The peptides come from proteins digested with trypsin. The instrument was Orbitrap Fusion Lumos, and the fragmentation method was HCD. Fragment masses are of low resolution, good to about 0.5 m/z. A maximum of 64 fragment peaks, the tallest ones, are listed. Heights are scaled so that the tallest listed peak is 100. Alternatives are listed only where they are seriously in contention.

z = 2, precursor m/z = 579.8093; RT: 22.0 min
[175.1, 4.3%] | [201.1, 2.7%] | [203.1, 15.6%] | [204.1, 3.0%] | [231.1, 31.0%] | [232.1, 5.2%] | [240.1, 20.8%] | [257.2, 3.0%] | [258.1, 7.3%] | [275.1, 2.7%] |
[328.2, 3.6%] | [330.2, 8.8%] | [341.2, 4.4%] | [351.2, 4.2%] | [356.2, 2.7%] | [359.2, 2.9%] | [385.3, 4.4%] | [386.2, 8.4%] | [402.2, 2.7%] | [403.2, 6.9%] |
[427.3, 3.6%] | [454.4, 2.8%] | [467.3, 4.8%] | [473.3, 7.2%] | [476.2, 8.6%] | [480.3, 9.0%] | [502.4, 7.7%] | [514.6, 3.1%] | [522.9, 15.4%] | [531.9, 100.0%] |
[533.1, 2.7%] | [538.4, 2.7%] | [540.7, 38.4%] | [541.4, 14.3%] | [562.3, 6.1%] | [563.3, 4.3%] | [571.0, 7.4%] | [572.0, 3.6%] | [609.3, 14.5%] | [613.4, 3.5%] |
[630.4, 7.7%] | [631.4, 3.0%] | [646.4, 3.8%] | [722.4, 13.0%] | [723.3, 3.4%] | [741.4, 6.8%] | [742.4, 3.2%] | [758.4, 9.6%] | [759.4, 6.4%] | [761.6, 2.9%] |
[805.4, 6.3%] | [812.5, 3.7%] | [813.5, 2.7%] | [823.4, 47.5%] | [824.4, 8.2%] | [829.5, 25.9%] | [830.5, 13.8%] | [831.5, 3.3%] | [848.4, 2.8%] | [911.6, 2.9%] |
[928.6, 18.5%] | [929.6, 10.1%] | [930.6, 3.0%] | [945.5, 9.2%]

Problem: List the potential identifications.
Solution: TEVAQQVQQK (confidence 99%)

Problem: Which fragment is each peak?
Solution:
- 275.1: y2
- 403.2: y3
- 502.4: y4
- 630.4: y5
- 758.4: y6
- 829.5: y7
- 928.6: y8
- 231.1: b2
- 330.2: b3
- 257.2: y2-H2O
- 385.3: y3-H2O
- 386.2: y3-NH3
- 613.4: y5-NH3
- 741.4: y6-NH3
- 812.5: y7-NH3
- 911.6: y8-NH3
- 203.1: a2
- 631.4: y5+i
- 742.4: y6-NH3+i
- 830.5: y7+i
- 929.6: y8+i

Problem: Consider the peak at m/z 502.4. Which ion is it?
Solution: Ion: y4. m/z: 502.4. Corresponds to the last 4 residues (VQQK), charge 1+.

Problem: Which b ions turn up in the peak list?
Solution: b2 and b3.

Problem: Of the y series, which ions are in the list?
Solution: y2, y3, y4, y5, y6, y7 and y8.